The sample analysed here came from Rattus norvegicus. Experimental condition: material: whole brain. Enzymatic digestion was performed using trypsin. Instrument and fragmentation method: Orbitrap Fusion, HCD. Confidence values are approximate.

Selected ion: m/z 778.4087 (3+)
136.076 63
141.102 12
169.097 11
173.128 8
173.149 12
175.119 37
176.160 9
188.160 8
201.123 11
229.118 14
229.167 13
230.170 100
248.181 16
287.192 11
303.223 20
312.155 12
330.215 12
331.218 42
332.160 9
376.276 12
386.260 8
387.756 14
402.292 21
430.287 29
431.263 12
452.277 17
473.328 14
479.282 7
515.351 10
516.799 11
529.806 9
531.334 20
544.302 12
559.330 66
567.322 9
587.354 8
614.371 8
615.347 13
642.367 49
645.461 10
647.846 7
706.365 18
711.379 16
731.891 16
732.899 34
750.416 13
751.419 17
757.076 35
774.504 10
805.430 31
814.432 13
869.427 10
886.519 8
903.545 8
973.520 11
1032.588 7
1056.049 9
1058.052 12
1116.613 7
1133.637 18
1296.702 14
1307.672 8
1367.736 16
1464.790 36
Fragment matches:
mz,ion
175.119,y(1) +R
645.461,y(3) +LK[+229.1629]
774.504,y(4) +E
387.756,y(4)++
903.545,y(5) +E
452.277,y(5)++
1032.588,y(6) +E
516.799,y(6)++
1133.637,y(7) +T
567.322,y(7)++
1296.702,y(8) +Y
1367.736,y(9) +A
1464.790,y(10) +P
732.899,y(10)++
814.432,y(11)++ +Y
331.218,b(1) +[+229.1629]-T
430.287,b(2) +V
559.330,b(3) +E
706.365,b(4) +M[+15.9949]
869.427,b(5) +Y
515.351,y(2)-NH3
886.519,y(5)-NH3
1116.613,y(7)-NH3
805.430,y(11)-H2O++
642.367,b(4)-CH4SO
973.520,b(7)-CH4SO
303.223,a(1)
402.292,a(2)
531.334,a(3)
757.076,parent-CH4SO+++
141.102,int PA-CO
169.097,int PA
201.123,int VE-CO
229.118,int VE
332.160,int YPA
136.076,imm Y
230.170,intact tag
Best candidate: [+229.1629]-TVEM[+15.9949]YPAYTEEELK[+229.1629]R (confident)
PTMs: a TMT 6/10/11-plex tag on the N-terminus, oxidation on M4 and a TMT 6/10/11-plex tag on K14
Molecular formula: C98[13C]8H167N21[15N]2O33S
Precursor mass error: +0.7 ppm
Explained intensity: 74%
Bond coverage: 13 of 14
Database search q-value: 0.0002
Neutral mass: 2332.204 Da
Stretches of unproven order: L13-K14